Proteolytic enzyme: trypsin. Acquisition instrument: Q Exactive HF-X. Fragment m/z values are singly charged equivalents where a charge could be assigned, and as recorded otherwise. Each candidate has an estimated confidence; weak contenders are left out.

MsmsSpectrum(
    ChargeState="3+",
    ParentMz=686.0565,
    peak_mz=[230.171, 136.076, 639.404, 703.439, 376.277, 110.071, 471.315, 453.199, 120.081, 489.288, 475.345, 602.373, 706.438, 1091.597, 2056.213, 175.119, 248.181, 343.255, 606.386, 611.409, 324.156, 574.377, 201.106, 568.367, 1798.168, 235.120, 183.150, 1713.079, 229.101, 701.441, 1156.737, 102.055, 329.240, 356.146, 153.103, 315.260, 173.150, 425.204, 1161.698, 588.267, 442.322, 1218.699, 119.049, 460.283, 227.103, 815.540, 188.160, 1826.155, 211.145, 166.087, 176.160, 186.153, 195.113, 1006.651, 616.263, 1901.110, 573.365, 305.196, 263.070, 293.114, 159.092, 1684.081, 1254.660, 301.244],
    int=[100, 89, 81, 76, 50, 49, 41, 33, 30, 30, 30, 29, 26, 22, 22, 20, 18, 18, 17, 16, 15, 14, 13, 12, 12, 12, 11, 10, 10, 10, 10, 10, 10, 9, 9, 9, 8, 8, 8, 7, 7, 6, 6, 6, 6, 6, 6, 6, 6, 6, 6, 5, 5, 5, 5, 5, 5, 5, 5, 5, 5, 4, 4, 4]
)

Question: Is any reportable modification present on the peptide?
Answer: Yes, list a TMT 6/10/11-plex tag on the N-terminus and a TMT 6/10/11-plex tag on K14.

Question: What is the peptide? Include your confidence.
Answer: [+229.1629]-IQPAPPEEYVPMVK[+229.1629] - very strong, 99%

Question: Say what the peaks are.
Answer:
* 376.277 = y1
* 475.345 = y2
* 606.386 = y3
* 703.439 = y4
* 343.255 = b1
* 471.315 = b2
* 568.367 = b3
* 639.404 = b4
* 1091.597 = b8
* 1254.660 = b9
* 315.260 = a1
* 611.409 = a4
* 324.156 = internal PPE
* 356.146 = internal PEE
* 453.199 = internal PPEE
* 616.263 = internal PPEEY
* 102.055 = imm. E
* 136.076 = imm. Y
* 230.171 = intact tag

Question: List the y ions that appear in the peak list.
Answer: y1, y2, y3 and y4.